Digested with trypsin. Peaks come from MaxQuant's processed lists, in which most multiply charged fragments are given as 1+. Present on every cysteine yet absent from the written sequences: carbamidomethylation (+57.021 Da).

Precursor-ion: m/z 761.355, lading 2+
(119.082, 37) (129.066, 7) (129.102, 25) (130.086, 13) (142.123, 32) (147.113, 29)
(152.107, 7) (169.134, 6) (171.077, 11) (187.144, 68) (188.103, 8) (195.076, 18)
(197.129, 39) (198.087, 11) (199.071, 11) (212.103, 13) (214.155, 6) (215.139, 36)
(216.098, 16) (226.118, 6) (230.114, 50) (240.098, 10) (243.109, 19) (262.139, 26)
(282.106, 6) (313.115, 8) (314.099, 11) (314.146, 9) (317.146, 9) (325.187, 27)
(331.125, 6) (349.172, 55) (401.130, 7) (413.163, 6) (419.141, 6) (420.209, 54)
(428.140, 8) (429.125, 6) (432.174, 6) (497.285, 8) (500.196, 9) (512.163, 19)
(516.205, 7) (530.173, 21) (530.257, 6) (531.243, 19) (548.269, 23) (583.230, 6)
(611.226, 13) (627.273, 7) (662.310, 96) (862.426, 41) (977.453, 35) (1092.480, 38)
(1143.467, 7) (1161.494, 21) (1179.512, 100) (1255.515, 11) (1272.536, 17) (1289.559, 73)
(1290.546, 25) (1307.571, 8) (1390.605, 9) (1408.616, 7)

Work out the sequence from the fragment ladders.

Precursor neutral mass is 1520.695 Da (m/z 761.355, charge state 2+).

y ladder (C-terminus first), start = water + proton (19.018):
y1 147.113: +128.095 = K
y2 262.139: +115.026 = D
y3 349.172: +87.033 = S
y4 420.209: +71.037 = A
y5 548.269: +128.060 = Q
y6 662.310: +114.041 = N
y8 862.426: +200.116 = a mass that would fit L/I + S, or T + V
y9 977.453: +115.027 = D
y10 1092.480: +115.027 = D
y11 1179.512: +87.032 = S
y12 1307.571: +128.059 = Q
y13 1408.616: +101.045 = T
End of the y ladder to MH+: 113.09 = L/I

Result: LTQSDD[200.116]NQASDK, incomplete where a mass is shown. L is written for L/I.

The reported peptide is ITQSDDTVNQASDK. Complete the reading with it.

200.116 = TV (calculated 200.116)
Peptide mass: 1520.695 Da (calculated).

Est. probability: 99%
Labelled peaks: 129.102 [y1-H2O+]; 130.086 [y1-NH3+]; 147.113 [y1+]; 187.144 [a2+]; 188.103 [QS-CO internal]; 197.129 [b2-H2O+]; 198.087 [QS-H2O internal]; 212.103 [TQ-H2O internal]; 215.139 [b2+]; 216.098 [QS internal]; 230.114 [TQ internal]; 243.109 [NQ internal]; 262.139 [y2+]; 313.115 [QSD-H2O internal]; 314.146 [NQA internal]; 317.146 [TQS internal]; 325.187 [b3-H2O+]; 331.125 [QSD internal]; 349.172 [y3+]; 419.141 [SDDT internal]; 420.209 [y4+]; 432.174 [TQSD internal]; 530.257 [y5-H2O+]; 531.243 [y5-NH3+]; 548.269 [y5+]; 662.310 [y6+]; 862.426 [y8+]; 977.453 [y9+]; 1092.480 [y10+]; 1161.494 [y11-H2O+]; 1179.512 [y11+]; 1289.559 [y12-H2O+]; 1290.546 [y12-NH3+]; 1307.571 [y12+]; 1390.605 [y13-H2O+]; 1408.616 [y13+]